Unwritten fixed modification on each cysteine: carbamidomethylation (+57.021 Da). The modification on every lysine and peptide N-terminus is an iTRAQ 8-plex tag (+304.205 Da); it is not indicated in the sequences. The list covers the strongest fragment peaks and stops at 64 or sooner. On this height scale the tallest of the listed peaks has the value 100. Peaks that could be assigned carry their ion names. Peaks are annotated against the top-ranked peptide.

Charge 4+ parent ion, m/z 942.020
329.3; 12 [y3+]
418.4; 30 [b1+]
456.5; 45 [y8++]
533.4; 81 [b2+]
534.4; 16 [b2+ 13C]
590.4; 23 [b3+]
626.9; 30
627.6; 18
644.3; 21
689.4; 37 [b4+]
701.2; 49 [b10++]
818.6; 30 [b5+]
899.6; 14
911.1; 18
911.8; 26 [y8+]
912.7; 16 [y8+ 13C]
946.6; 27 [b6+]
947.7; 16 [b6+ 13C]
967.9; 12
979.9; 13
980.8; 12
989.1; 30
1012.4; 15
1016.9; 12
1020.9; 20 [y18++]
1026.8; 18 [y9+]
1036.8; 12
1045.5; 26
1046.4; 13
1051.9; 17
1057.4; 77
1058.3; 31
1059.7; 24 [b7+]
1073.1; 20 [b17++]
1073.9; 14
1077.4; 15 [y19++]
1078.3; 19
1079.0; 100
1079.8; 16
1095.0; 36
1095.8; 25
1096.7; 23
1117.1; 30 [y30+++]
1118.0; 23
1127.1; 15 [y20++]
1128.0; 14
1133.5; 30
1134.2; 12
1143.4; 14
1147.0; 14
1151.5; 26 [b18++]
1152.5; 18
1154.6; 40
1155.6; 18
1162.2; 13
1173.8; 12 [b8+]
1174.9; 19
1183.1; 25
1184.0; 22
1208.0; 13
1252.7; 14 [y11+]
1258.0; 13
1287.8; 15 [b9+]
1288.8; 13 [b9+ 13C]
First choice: IDGVEQLNNILVIGM[Oxidation]TNRPDLIDEALLRPGR, probability 0.99
Modified residues: oxidation on M15 | Chemical formula: C156[13C]7H278N47[15N]O51S | Intensity explained: 41% | Bonds covered: 19 of 30 | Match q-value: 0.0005 | Observed mass: 3764.051 Da

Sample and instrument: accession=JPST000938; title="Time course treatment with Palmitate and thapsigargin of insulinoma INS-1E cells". Sampled organism(s): Rattus rattus. The sample: material: INS-1E insulinoma cells; strain: INS-1E. The enzyme used for digestion was trypsin. Recorded with CID fragmentation (instrument: LTQ Orbitrap Velos). Fragment tolerance: 0.5 m/z.